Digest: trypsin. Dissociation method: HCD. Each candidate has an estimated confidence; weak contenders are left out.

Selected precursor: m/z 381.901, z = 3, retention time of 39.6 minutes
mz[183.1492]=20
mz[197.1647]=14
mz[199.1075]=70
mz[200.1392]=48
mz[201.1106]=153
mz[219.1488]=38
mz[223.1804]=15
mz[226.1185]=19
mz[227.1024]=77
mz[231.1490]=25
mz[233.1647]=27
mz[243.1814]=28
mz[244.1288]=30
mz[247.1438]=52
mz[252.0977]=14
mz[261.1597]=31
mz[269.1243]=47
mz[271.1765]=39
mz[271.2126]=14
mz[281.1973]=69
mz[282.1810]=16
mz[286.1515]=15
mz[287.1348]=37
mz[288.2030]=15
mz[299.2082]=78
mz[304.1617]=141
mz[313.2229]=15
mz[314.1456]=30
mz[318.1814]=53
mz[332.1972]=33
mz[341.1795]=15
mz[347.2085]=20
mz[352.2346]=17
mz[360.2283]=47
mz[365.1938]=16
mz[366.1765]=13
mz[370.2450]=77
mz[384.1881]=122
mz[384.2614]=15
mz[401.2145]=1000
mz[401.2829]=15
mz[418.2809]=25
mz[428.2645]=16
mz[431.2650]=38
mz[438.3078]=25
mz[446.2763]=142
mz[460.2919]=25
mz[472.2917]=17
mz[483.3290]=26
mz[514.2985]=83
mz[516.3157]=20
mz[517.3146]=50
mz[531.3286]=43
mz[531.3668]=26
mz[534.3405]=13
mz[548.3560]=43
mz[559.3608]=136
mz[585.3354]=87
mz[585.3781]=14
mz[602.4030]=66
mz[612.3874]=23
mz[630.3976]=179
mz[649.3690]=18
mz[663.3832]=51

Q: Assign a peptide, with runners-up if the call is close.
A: KAVFLAIPER
Posterior probability: 0.99
Other possibilities: n/a

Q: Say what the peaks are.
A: 199.1075 -> internal PE-28; 200.1392 -> b2; 201.1106 -> y3^2; 219.1488 -> internal VF-28; 227.1024 -> internal PE; 233.1647 -> internal FL-28; 247.1438 -> internal VF; 261.1597 -> internal FL; 271.1765 -> b5-18^2; 271.2126 -> a3; 281.1973 -> b3-18; 282.1810 -> b3-17; 286.1515 -> y2-18; 287.1348 -> y2-17; 299.2082 -> b3; 304.1617 -> y2; 318.1814 -> internal AVF; 332.1972 -> internal FLA; 360.2283 -> internal VFL; 384.1881 -> y3-17; 401.2145 -> y3; 418.2809 -> a4; 428.2645 -> b4-18; 431.2650 -> internal AVFL; 446.2763 -> b4; 514.2985 -> y4; 531.3668 -> a5; 559.3608 -> b5; 585.3354 -> y5; 602.4030 -> a6; 612.3874 -> b6-18; 630.3976 -> b6

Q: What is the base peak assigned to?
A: For m/z 401.2145, the assignment is y3: the last 3 residues (PER), charge 1+.